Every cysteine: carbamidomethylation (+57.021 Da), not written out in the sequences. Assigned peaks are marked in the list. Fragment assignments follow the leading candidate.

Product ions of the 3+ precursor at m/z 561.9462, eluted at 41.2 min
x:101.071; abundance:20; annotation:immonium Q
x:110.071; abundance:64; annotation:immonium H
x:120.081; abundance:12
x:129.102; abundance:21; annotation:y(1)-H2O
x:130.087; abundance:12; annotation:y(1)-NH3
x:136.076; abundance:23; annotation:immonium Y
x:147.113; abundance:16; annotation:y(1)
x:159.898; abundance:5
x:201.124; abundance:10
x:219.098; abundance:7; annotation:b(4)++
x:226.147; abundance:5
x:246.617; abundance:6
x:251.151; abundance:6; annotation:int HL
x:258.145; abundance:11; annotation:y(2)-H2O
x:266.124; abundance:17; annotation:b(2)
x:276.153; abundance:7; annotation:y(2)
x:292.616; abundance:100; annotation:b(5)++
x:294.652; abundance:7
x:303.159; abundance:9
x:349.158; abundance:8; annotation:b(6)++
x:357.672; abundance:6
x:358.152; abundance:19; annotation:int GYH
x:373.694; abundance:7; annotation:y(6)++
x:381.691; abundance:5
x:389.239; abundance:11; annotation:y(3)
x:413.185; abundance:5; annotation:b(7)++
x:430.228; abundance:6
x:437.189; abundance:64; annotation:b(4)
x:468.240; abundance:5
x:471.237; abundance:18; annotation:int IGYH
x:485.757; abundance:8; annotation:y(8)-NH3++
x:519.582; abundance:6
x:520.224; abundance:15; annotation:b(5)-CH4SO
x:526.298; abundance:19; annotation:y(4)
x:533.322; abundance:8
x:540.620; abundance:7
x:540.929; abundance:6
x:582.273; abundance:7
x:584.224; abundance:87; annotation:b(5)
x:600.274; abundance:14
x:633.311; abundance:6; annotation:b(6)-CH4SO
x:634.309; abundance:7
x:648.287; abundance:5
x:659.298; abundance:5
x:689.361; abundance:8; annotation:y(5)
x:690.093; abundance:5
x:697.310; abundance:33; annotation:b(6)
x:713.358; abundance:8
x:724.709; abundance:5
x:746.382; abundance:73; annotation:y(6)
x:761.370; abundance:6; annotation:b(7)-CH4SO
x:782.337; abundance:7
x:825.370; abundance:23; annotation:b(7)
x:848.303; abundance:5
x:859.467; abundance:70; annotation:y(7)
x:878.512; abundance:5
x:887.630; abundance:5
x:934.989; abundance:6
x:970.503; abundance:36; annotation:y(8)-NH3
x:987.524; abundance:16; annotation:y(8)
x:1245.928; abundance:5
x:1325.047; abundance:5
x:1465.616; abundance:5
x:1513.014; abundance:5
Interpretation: HQGNM[+15.9949]LQIGYHLEK [0.99]
PTMs: oxidation on M5; Formula: C73H114N22O22S; Monoisotopic mass: 1682.8199 Da; Error: -1.8 ppm; Protein: Glycine N-acyltransferase-like protein 2 (GLYATL2, Q8WU03); Taxon: Homo sapiens; Measured neutral mass: 1682.817 Da; Residues the ladder does not order: H1-Q2, G3-N4

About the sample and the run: The sample material stems from Homo sapiens. enzyme=trypsin. Fragmentation: HCD.